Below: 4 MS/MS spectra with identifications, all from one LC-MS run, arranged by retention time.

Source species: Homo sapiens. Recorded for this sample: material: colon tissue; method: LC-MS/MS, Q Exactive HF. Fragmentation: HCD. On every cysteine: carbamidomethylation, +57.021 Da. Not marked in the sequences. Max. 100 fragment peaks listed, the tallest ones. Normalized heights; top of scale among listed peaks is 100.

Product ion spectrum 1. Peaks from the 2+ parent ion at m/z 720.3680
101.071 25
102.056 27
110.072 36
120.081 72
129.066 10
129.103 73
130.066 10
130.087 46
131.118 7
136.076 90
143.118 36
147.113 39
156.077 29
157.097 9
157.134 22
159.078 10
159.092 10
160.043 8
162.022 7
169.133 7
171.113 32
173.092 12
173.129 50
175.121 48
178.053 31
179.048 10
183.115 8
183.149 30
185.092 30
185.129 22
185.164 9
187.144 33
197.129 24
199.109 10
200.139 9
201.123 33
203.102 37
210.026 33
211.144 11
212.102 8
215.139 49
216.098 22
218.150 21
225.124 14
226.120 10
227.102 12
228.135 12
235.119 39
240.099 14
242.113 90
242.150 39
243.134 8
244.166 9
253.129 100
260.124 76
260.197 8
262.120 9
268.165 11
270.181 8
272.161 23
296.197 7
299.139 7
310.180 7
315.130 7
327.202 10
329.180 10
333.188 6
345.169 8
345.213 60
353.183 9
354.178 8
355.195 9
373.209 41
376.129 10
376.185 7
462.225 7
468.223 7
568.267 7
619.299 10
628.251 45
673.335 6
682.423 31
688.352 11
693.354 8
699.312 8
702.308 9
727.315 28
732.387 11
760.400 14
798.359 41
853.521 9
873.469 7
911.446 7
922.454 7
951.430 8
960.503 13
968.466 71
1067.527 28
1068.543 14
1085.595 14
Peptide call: TTGLVGLAVCNTPH
Estimated probability: 0.99
Modified residues: only the fixed ones; Intensity explained: 40%
What each peak is:
  156.077 y1
  253.129 y2
  354.178 y3
  468.223 y4
  628.251 y5
  727.315 y6
  798.359 y7
  911.446 y8
  968.466 y9
  1067.527 y10
  203.102 b2
  260.124 b3
  373.209 b4
  235.119 y2-H2O
  951.430 y9-NH3
  185.092 b2-H2O
  242.113 b3-H2O
  355.195 b4-H2O
  1068.543 b11-H2O
  345.213 a4
  242.150 internal-GLA
  270.181 internal-GLV
  272.161 internal-TGL
  327.202 internal-GLVG
  376.129 internal-CNT
  110.072 imm(H)

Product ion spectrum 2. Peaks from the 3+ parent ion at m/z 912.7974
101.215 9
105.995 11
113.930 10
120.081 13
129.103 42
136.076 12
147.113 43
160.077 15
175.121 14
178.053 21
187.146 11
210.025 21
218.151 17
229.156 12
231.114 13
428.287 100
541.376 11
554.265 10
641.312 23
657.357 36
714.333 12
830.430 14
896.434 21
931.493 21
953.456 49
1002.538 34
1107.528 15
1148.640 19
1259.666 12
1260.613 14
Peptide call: RGQAGGGGPGTGPGLGEAGSLATCELPLAK
Estimated probability: 0.90
Modified residues: only the fixed ones; Intensity explained: 63%
What each peak is:
  147.113 y1
  218.151 y2
  428.287 y4
  541.376 y5
  931.493 y8
  1002.538 y9
  1259.666 y12
  641.312 b8
  896.434 b11
  953.456 b12
  1107.528 b14
  554.265 b14++
  129.103 y1-H2O
  1260.613 b16-NH3

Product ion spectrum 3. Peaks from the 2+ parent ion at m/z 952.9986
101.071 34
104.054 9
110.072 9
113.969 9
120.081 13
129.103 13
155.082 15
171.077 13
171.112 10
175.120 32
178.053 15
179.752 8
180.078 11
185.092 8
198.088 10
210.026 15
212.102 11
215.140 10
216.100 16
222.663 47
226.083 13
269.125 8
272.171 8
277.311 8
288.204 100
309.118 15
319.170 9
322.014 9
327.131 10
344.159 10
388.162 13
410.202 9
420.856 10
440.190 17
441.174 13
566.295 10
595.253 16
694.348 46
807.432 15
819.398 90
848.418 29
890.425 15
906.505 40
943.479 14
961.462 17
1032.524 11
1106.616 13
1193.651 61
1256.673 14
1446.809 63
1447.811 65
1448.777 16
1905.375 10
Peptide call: QSQNPGVSTVVLGAYDLR with an M+1 precursor
Estimated probability: 0.90
Modified residues: none; Intensity explained: 57%
What each peak is:
  175.120 y1
  288.204 y2
  566.295 y4
  694.348 y6
  807.432 y7
  906.505 y8
  1106.616 y10
  1193.651 y11
  1446.809 y14
  216.100 b2
  344.159 b3
  198.088 b2-H2O
  327.131 b3-NH3
  440.190 b4-H2O
  441.174 b4-NH3
  595.253 b6-NH3
  101.071 a1
  943.479 prec-H2O++
  155.082 internal-PG
  171.112 internal-LG
  212.102 internal-NP
  269.125 internal-NPG
  1447.811 y14 iso1

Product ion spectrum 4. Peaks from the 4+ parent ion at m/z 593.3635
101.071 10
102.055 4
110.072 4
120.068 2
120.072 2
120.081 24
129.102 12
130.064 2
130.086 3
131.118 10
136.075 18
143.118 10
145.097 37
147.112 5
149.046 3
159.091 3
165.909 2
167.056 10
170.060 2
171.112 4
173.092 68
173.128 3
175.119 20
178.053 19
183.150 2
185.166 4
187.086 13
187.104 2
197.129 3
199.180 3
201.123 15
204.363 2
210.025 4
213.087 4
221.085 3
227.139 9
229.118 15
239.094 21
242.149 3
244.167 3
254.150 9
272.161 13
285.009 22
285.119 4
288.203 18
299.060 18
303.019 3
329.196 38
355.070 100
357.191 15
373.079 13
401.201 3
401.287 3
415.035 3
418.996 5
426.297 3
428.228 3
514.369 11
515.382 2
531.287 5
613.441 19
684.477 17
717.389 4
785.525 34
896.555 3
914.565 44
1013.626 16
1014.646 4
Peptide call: [+43.0058]-PLAVKLQTYKTAVETAVLLLR
Estimated probability: 0.90
Modified residues: carbamylation on the N-terminus; Intensity explained: 30%
What each peak is:
  175.119 y1
  288.203 y2
  401.287 y3
  514.369 y4
  613.441 y5
  684.477 y6
  785.525 y7
  914.565 y8
  1013.626 y9
  254.150 b2
  896.555 y8-H2O
  272.161 internal-TAV
  401.201 internal-TAVE
  101.071 imm(Q)
  102.055 imm(E)
  136.075 imm(Y)